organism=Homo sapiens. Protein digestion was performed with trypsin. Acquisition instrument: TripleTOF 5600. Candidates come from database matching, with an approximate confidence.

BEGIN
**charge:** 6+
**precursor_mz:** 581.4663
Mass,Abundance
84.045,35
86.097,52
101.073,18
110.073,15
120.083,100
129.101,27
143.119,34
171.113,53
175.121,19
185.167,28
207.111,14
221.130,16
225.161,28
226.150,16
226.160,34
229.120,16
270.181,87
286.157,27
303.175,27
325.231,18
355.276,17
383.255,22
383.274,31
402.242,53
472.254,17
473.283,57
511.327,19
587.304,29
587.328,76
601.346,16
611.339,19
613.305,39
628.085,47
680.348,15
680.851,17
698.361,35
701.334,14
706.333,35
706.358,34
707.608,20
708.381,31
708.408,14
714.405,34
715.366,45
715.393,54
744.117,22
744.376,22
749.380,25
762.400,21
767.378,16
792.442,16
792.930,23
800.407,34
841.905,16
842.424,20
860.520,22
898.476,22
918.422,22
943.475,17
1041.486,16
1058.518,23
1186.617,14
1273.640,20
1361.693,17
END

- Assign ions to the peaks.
  * 175.121 = y1 +R
* 303.175 = y2 +Q
* 402.242 = y3 +V
* 473.283 = y4 +A
* 587.328 = y5 +N
* 715.393 = y6 +Q
* 472.254 = y8^2 +EV
* 1058.518 = y9 +D
* 1186.617 = y10 +K
* 1273.640 = y11 +S
* 680.851 = y12^2 +S
* 749.380 = y13^2 +H
* 841.905 = y15^2 +NA
* 171.113 = b2 +VA
* 270.181 = b3 +V
* 511.327 = b5 +IQ
* 698.361 = y6-17
* 1041.486 = y9-17
* 1361.693 = y24-17^2
* 842.424 = b8-18
* 706.358 = b13-17^2
* 143.119 = a2
* 229.120 = internal VE
* 84.045 = imm(E-18)
* 86.097 = imm(L/I)
* 110.073 = imm(H)
* 120.083 = imm(F)

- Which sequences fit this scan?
  1) VAVIQFSDDPKVEFLLNAHSSKDEVQNAVQR, probability 0.99

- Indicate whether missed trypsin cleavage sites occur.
  2 left uncut: after K11 and K22.

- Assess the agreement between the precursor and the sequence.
  The calculated m/z is 581.4705, so the error is -7.2 ppm.

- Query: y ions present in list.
  y1, y2, y3, y4, y5, y6, y8, y9, y10, y11, y12, y13 and y15.